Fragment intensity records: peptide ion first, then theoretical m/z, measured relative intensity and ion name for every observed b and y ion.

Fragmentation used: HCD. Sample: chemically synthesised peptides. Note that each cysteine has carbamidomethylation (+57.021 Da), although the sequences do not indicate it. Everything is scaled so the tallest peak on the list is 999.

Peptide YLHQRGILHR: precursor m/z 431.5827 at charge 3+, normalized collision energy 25
175.1190 70 y_1
277.1547 50 b_2
312.1779 10 y_2
349.6903 10 b_5++
376.2379 30 y_6++
378.2010 10 b_6++
414.2136 40 b_3
425.2619 20 y_3
434.7430 30 b_7++
440.2672 200 y_7++
491.2851 20 b_8++
508.7967 999 y_8++
559.8145 20 b_9++
565.3387 190 y_9++
595.3674 20 y_5

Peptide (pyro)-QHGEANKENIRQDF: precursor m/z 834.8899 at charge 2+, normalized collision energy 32
166.0863 40 y_1
249.0982 989 b_2
281.1132 30 y_2
306.1197 529 b_3
409.1718 40 y_3
435.1623 999 b_4
506.1994 490 b_5
525.2723 10 y_8++
565.2729 380 y_4
582.2938 20 y_9++
617.8124 50 y_10++
620.2423 350 b_6
630.8076 130 b_11++
678.3569 150 y_5
682.3337 40 y_11++
694.8369 100 b_12++
710.8444 240 y_12++
748.3373 130 b_7
752.3504 519 b_13++
792.3999 480 y_6
877.3799 100 b_8
921.4424 529 y_7
991.4228 90 b_9
1049.5375 320 y_8
1104.5068 90 b_10
1163.5803 370 y_9
1234.6174 330 y_10
1260.6080 30 b_11
1363.6600 60 y_11
1420.6815 130 y_12

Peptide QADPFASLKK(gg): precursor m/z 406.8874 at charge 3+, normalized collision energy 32
200.1030 170 b_2
261.1557 500 y_1
295.1870 40 y_4++
315.1299 400 b_3
389.2507 779 y_2
412.1827 500 b_4
452.7662 270 y_7++
502.3347 350 y_3
559.2511 270 b_5
589.3668 759 y_4
630.2882 70 b_6
660.4039 999 y_5
807.4723 410 y_6

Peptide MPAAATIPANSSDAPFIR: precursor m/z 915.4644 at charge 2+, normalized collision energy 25
300.1376 50 b_3
371.1747 40 b_4
442.2119 70 b_5
532.3242 20 y_4
543.2595 100 b_6
587.7962 20 y_11++
603.3613 80 y_5
656.3436 140 b_7
849.9441 30 y_17++
892.4523 20 y_8
1006.4952 20 y_9
1077.5323 20 y_10
1174.5851 999 y_11
1287.6692 90 y_12
1388.7168 130 y_13
1459.7540 60 y_14
1530.7911 30 y_15
1601.8282 30 y_16

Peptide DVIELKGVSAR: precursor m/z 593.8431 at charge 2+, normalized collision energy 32
175.1190 90 y_1
215.1026 529 b_2
246.1561 20 y_2
309.1901 60 y_6++
328.1867 350 b_3
333.1881 100 y_3
365.7321 130 y_7++
430.2534 180 y_8++
432.2565 80 y_4
457.2293 410 b_4
486.7955 689 y_9++
489.2780 999 y_5
536.3297 120 y_10++
570.3134 50 b_5
617.3729 849 y_6
730.4570 659 y_7
755.4298 30 b_7
854.4982 20 b_8
859.4996 799 y_8
972.5837 340 y_9

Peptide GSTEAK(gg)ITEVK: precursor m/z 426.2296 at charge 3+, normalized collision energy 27
145.0608 200 b_2
147.1128 270 y_1
238.6394 40 y_4++
246.1812 559 y_2
295.1814 50 y_5++
375.1510 20 b_4
375.2238 150 y_3
416.2504 130 y_6++
446.1881 40 b_5
451.7689 250 y_7++
476.2715 999 y_4
516.2902 30 y_8++
566.8140 230 y_9++
589.3555 699 y_5
688.3260 130 b_6
831.4935 90 y_6
902.5306 230 y_7
1031.5731 20 y_8

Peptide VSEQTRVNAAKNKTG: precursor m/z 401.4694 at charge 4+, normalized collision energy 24
177.0870 20 y_2
187.1077 20 b_2
309.6821 10 y_6++
402.2221 20 y_8++
419.2249 10 y_4
429.9091 50 y_12+++
472.9233 180 y_13+++
501.9340 999 y_14+++
529.8069 10 y_10++
547.3198 30 y_5
580.3307 70 y_11++
618.3569 10 y_6
644.3600 150 y_12++
708.8813 10 y_13++